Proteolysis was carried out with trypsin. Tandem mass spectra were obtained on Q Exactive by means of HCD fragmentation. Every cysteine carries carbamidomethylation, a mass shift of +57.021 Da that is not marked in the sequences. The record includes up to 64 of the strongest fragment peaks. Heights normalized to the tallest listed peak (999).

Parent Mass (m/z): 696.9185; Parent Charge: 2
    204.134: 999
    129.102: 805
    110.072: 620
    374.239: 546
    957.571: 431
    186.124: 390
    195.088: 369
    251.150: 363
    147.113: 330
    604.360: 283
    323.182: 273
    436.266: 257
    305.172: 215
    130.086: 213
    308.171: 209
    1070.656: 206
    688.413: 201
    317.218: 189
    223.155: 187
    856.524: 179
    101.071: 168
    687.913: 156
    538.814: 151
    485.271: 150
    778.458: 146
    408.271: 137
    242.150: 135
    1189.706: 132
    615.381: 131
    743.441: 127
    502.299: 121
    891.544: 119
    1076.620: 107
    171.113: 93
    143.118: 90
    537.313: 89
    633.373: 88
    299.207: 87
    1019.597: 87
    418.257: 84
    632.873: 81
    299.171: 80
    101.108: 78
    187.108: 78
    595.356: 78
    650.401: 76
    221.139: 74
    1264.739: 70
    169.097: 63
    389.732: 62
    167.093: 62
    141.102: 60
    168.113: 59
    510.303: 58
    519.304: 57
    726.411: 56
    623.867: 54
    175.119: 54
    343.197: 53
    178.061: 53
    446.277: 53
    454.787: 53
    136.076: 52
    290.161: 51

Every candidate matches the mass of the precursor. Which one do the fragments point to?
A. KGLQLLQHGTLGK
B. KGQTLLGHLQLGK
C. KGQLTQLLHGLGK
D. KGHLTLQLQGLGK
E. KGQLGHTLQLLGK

D, namely KGHLTLQLQGLGK. Matched b and y fragment ions: 13 for A, 12 for B, 15 for C, 29 for D and 12 for E.

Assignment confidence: 99%
Marked peaks: y1 +K 147.113; y2 +G 204.134; y3 +L 317.218; y4 +G 374.239; y5 +Q 502.299; y6 +L 615.381; y7 +Q 743.441; y8 +L 856.524; y9 +T 957.571; y10 +L 1070.656; y11++ +H 604.360; y12 +G 1264.739; y12++ 632.873; b2 +KG 186.124; b3 +H 323.182; b4 +L 436.266; b5 +T 537.313; b6 +L 650.401; b7 +Q 778.458; b7++ 389.732; b8 +L 891.544; b8++ 446.277; b9 +Q 1019.597; b9++ 510.303; b10 +G 1076.620; b10++ 538.814; b11 +L 1189.706; b11++ 595.356; b12++ +G 623.867; y1-H2O 129.102; y1-NH3 130.086; y2-NH3 187.108; y3-H2O 299.207; y5-NH3 485.271; y7-NH3 726.411; b2-H2O 168.113; b2-NH3 169.097; b3-H2O 305.172; b4-H2O 418.257; b5-H2O 519.304; b6-NH3 633.373; a1 101.108; a4 408.271; p-H2O++ 687.913; p-NH3++ 688.413; int. GL-CO 143.118; int. GH-CO 167.093; int. GL 171.113; int. GH 195.088; int. HL-CO 223.155; int. LQ 242.150; int. HL 251.150; int. LQG 299.171; int. GHL 308.171; int. TLQ 343.197; immonium Q 101.071; immonium H 110.072